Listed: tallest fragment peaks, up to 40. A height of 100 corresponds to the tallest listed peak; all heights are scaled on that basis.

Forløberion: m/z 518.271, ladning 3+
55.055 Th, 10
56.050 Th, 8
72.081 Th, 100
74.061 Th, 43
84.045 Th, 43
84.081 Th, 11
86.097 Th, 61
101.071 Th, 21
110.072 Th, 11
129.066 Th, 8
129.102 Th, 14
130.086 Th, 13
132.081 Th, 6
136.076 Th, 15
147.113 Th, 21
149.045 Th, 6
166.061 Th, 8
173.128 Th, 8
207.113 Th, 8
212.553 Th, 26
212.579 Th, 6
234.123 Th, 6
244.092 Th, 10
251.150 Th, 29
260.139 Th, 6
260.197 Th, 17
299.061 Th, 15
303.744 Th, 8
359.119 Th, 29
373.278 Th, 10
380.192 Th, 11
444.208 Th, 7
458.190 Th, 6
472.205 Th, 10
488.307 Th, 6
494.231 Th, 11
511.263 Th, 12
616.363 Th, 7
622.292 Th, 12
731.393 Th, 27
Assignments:
m/z 147.11: y1
m/z 74.06: y1^2
m/z 260.20: y2
m/z 373.28: y3
m/z 488.31: y4
m/z 616.36: y5
m/z 731.39: y6
m/z 251.15: b2
m/z 380.19: b3
m/z 494.23: b4
m/z 622.29: b5
m/z 129.10: y1-H2O
m/z 130.09: y1-NH3
m/z 244.09: EN internal
m/z 359.12: DQD internal
m/z 444.21: QTVD internal
m/z 458.19: VDQD internal
m/z 472.21: DQDI internal
m/z 72.08: immonium V
m/z 84.05: immonium E-H2O
m/z 84.08: immonium K-NH3
m/z 86.10: immonium L/I
m/z 101.07: immonium Q
m/z 110.07: immonium H
Interpretation: LHENQTVDQDILK (99%)
Modified residues: none | Chemical formula: C66H109N19O24 | Theoretical neutral mass: 1551.7893 Da | Precursor neutral mass: 1551.791 Da

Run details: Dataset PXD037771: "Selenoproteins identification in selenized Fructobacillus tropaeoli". Sample origin: Fructobacillus tropaeoli. Sample details: strain: CRL 2034; material: cell-free extract; medium: MRSf; time: 24 h growth; extract: size-exclusion chromatography selenium peak fraction, trypsin digest. enzyme=trypsin. The instrument was Q Exactive HF, and the fragmentation method was HCD.